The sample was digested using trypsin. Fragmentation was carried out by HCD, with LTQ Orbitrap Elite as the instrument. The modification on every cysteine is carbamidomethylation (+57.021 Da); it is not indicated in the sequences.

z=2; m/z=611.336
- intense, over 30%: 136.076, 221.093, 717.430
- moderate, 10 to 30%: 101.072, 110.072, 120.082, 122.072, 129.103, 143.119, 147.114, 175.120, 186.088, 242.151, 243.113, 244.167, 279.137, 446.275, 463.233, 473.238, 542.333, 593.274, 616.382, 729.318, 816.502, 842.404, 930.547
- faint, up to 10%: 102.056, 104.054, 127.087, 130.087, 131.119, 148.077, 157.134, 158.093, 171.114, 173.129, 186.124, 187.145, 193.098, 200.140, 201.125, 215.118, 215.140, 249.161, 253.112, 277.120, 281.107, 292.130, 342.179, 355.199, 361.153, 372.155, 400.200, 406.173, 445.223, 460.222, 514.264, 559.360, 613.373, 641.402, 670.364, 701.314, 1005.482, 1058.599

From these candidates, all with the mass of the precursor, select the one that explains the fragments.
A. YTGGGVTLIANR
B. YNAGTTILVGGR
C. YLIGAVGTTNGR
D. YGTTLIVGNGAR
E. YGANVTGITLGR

Option E, YGANVTGITLGR.

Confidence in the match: 99%
Ion assignments: 136.076 [imm Y], 143.119 [internal-GI-CO], 158.093 [y1-NH3], 171.114 [internal-GI], 173.129 [internal-VT-CO], 175.120 [y1], 186.088 [internal-AN], 187.145 [internal-IT-CO], 193.098 [a2], 201.125 [internal-VT], 215.118 [y2-NH3], 215.140 [internal-IT], 221.093 [b2], 292.130 [b3], 342.179 [internal-GANV], 406.173 [b4], 446.275 [y4], 542.333 [y5-NH3], 559.360 [y5], 616.382 [y6], 717.430 [y7], 816.502 [y8], 930.547 [y9], 1058.599 [y11]